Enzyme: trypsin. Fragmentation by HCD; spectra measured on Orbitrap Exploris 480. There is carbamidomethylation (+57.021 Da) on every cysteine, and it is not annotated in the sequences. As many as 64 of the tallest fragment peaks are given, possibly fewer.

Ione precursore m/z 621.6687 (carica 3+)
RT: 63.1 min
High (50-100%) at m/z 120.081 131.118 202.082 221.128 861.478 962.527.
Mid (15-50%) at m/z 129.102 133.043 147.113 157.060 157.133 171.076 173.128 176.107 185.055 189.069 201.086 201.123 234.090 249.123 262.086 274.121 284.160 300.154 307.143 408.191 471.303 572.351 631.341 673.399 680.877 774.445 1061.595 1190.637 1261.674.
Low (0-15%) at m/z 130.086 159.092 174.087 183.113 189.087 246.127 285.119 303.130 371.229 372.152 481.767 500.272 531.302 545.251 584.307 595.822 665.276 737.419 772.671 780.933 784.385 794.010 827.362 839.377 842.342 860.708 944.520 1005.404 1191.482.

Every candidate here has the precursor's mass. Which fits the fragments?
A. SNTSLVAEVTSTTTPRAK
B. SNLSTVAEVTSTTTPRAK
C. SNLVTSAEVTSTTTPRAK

A, i.e. SNTSLVAEVTSTTTPRAK. Ion types: b and y; matched: 19 for A, 16 for B and 15 for C.

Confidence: 0.90
Annotated peaks: 962.53 is y(9); 202.08 is b(2); 861.48 is y(8); 673.40 is y(6); 129.10 is y(1)-H2O; 471.30 is y(4); 1261.67 is y(12); 774.45 is y(7); 1061.60 is y(10); 631.34 is y(12)++; 201.12 is y(2)-NH3; 1190.64 is y(11); 572.35 is y(5); 300.15 is int. VAE; 201.09 is int. AE; 680.88 is y(13)++; 171.08 is int. TS-H2O; 147.11 is y(1); 185.06 is b(2)-NH3; 780.93 is y(15)++; 372.15 is b(4)-H2O; 531.30 is y(10)++; 481.77 is y(9)++; 303.13 is b(3); 285.12 is b(3)-H2O; 737.42 is y(14)++; 595.82 is y(11)++; 944.52 is y(9)-H2O; 189.09 is int. TS; 784.39 is b(8)-H2O; 130.09 is y(1)-NH3; 174.09 is a(2); 584.31 is b(6)-H2O; 371.23 is int. SLVA